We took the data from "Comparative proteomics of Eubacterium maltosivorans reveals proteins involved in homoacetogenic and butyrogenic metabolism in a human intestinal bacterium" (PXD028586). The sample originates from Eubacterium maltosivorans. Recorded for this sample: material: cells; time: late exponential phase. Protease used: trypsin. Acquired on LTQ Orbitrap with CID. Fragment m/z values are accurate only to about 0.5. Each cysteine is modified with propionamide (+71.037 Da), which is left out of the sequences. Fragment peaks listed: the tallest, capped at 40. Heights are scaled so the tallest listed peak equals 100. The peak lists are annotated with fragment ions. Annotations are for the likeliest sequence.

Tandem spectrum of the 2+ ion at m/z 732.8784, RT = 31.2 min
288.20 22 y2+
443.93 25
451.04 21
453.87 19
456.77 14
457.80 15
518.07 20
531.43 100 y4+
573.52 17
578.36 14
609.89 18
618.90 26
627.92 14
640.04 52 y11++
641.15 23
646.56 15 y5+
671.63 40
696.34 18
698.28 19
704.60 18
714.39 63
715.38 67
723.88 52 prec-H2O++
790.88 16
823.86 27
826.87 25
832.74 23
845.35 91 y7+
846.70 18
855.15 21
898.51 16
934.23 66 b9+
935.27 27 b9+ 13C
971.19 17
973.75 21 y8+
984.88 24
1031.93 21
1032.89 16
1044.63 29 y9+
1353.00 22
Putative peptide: SVFSAKAQDNELR (99%)
Modified residues: none; Molecular formula: C62H101N19O22; Cleavages seen: 7 of 12; From protein: Large ribosomal subunit protein uL4 (rplD, A0A4P9C855); Position in protein: 112-124; Stretches of unproven order: S1-V2, F3-S4, A7-Q8, N10-E11, L12-R13